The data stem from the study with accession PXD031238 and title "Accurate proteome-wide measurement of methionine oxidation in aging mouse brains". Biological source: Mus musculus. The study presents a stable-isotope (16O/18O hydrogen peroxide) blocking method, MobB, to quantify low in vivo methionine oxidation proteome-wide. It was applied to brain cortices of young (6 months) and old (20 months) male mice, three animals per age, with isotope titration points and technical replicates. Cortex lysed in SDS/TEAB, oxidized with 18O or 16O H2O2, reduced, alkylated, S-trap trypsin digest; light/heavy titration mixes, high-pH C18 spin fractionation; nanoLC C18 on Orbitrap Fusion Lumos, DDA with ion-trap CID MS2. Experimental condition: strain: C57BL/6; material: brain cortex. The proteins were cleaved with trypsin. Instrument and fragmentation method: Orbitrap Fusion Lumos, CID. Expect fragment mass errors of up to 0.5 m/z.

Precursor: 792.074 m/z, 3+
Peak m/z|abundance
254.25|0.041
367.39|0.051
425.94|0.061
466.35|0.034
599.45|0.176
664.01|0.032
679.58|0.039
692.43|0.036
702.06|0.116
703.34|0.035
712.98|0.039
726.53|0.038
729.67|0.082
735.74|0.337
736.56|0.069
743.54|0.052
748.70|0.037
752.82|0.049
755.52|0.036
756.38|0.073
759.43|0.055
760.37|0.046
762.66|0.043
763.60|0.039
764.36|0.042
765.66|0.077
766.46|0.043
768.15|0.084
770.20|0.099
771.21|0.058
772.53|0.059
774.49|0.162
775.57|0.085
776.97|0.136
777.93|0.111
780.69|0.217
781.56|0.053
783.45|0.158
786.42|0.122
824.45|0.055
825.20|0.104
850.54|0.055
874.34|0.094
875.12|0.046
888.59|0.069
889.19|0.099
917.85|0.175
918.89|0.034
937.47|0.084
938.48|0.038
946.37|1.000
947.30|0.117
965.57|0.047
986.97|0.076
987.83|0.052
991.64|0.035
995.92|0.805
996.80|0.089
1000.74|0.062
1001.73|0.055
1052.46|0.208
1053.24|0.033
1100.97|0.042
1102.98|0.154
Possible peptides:
  GLTIVGSVLEGTFLDNHPQAQR and a sodium ion in place of a proton (+21.982 Da), position not fixed by the fragments (0.90)
Precursor neutral mass: 2373.200 Da
Ion assignments: [(946.37, "y17++"), (995.92, "y18++"), (735.74, "y20+++"), (1052.46, "y19++"), (599.45, "y5"), (917.85, "y16++"), (1102.98, "y20++"), (786.42, "prec-H2O+++"), (702.06, "y19+++"), (874.34, "y15++"), (768.15, "y13++"), (888.59, "b17++"), (824.45, "y14++"), (850.54, "y7"), (965.57, "y8"), (692.43, "y12++"), (991.64, "b10"), (466.35, "b5-H2O")]